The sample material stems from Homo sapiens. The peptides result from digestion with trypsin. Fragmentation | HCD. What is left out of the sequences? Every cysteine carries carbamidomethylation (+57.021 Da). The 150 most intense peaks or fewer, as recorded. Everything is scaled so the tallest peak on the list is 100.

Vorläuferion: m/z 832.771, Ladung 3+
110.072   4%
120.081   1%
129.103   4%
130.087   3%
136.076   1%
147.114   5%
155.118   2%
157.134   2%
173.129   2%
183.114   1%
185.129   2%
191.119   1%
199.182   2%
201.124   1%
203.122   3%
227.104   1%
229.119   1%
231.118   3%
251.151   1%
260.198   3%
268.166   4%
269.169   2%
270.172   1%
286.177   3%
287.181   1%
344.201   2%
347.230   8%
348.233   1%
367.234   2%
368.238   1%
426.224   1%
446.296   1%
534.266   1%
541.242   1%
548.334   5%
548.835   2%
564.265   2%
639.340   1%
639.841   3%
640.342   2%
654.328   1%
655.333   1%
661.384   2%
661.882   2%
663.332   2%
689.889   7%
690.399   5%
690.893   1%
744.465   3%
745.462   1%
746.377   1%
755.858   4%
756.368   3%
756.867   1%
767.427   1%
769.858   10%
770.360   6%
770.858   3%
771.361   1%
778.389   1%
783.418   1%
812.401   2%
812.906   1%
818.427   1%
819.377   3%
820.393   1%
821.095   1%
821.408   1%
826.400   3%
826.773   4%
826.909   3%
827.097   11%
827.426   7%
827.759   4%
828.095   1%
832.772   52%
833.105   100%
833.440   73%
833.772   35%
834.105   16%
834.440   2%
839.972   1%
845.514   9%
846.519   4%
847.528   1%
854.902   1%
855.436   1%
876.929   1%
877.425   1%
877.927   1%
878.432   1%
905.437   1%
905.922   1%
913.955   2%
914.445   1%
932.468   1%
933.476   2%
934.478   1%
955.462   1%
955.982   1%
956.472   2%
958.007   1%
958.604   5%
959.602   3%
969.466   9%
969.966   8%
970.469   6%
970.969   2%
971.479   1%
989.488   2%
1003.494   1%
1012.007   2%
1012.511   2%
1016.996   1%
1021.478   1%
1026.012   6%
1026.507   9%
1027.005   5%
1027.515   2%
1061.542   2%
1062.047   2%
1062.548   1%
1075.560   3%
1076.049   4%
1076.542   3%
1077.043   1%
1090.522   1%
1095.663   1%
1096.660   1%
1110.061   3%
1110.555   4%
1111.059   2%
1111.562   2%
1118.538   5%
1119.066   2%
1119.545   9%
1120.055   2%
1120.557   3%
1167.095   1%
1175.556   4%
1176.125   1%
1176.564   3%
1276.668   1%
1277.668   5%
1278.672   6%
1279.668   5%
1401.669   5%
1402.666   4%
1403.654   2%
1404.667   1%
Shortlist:
1. AFRWEELGEGPEHLTGQLVSLK [99%]
Molecular formula: C113H174N30O34
Calculated monoisotopic mass: 2495.2809 Da
Share of listed intensity explained: 78%
From protein: KICSTOR complex protein ITFG2 (ITFG2, Q969R8)
Order taken from the database: A1-R3, W4-E6, P11-E12
Fragment matches: [(110.07, "imm(H)"), (120.08, "imm(F)"), (129.10, "y1-18"), (130.09, "y1-17"), (147.11, "y1"), (173.13, "internal SL-28"), (183.11, "internal SL-18"), (191.12, "a2"), (201.12, "internal SL"), (227.10, "internal PE"), (251.15, "internal HL"), (260.20, "y2"), (347.23, "y3"), (348.23, "y3 isotope"), (446.30, "y4"), (548.33, "y10(2+)"), (548.84, "y10(2+) isotope"), (661.38, "y12(2+)"), (661.88, "y12(2+) isotope"), (689.89, "y13(2+)"), (744.47, "y7"), (745.46, "y7 isotope"), (769.86, "b13(2+)"), (770.36, "b13(2+) isotope"), (770.86, "b13(2+) 2nd isotope"), (771.36, "b13(2+) 3rd isotope"), (819.38, "b6"), (826.40, "b14(2+)"), (826.77, "parent-18(3+)"), (826.91, "b14(2+) isotope"), (827.10, "parent-17(3+)"), (827.43, "parent-17(3+) isotope"), (827.76, "parent-17(3+) 2nd isotope"), (828.10, "parent-17(3+) 3rd isotope"), (832.77, "parent(3+)"), (833.11, "parent(3+) isotope"), (833.44, "parent(3+) 2nd isotope"), (833.77, "parent(3+) 3rd isotope"), (845.51, "y8"), (846.52, "y8 isotope"), (847.53, "y8 2nd isotope"), (876.93, "b15(2+)"), (877.43, "b15(2+) isotope"), (877.93, "b15(2+) 2nd isotope"), (878.43, "b15(2+) 3rd isotope"), (905.44, "b16(2+)"), (914.45, "b7-18"), (932.47, "b7"), (958.60, "y9"), (959.60, "y9 isotope"), (969.47, "b17(2+)"), (969.97, "b17(2+) isotope"), (970.47, "b17(2+) 2nd isotope"), (970.97, "b17(2+) 3rd isotope"), (989.49, "b8"), (1017.00, "b18-18(2+)"), (1026.01, "b18(2+)"), (1026.51, "b18(2+) isotope"), (1027.01, "b18(2+) 2nd isotope"), (1027.52, "b18(2+) 3rd isotope"), (1061.54, "y19(2+)"), (1062.05, "y19(2+) isotope"), (1062.55, "y19(2+) 2nd isotope"), (1075.56, "b19(2+)"), (1095.66, "y10"), (1096.66, "y10 isotope"), (1110.06, "b20-18(2+)"), (1110.56, "b20-18(2+) isotope"), (1111.06, "b20-18(2+) 2nd isotope"), (1111.56, "b20-18(2+) 3rd isotope"), (1118.54, "b9"), (1119.07, "b20(2+)"), (1167.10, "b21-17(2+)"), (1175.56, "b10"), (1176.56, "b10 isotope"), (1401.67, "b12"), (1402.67, "b12 isotope")]